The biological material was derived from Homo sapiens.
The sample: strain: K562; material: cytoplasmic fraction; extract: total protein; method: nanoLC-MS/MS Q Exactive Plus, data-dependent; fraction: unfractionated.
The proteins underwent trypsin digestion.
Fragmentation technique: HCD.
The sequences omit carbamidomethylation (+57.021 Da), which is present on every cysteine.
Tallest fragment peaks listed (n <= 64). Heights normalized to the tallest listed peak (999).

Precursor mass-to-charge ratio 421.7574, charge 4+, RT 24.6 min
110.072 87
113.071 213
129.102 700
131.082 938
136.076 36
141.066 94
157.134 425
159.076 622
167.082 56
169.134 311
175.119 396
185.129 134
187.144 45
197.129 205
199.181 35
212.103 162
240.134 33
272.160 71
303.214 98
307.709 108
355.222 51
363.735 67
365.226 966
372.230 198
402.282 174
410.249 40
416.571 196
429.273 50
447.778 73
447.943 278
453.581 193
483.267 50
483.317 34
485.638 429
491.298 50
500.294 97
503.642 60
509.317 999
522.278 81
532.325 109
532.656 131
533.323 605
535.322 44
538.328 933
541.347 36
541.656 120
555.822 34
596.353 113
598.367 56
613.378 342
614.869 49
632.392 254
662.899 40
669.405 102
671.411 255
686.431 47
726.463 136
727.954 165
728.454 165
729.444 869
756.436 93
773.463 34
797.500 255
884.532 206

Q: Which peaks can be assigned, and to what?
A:
* 509.317 = y13+++
* 365.226 = y6++
* 131.082 = a2
* 538.328 = y14+++
* 729.444 = y6
* 159.076 = b2
* 533.323 = y4
* 485.638 = y12+++
* 157.134 = internal AI-CO
* 175.119 = y1
* 169.134 = internal PV-CO
* 447.943 = y11+++
* 671.411 = y11++
* 632.392 = y5
* 197.129 = internal PV
* 402.282 = y3
* 727.954 = y12++
* 728.454 = y12++ iso1
* 212.103 = b3-H2O
* 185.129 = internal AI
* 303.214 = y2
* 500.294 = internal RSQK
* 141.066 = b2-H2O
* 272.160 = internal SAI
* 429.273 = y7++
* 614.869 = y10++
* 410.249 = y10+++
* 662.899 = y11-NH3++

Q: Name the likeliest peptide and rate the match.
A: ASAILRSQKPVMVKR
How sure: 99%

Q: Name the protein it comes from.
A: Large ribosomal subunit protein eL28 (RPL28, P46779), residues 114 to 128.

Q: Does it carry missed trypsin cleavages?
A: n = 2; after R6 and K14.

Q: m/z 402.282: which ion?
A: The peak at m/z 402.282 belongs to y3, i.e. the last 3 residues (VKR), charge 1+.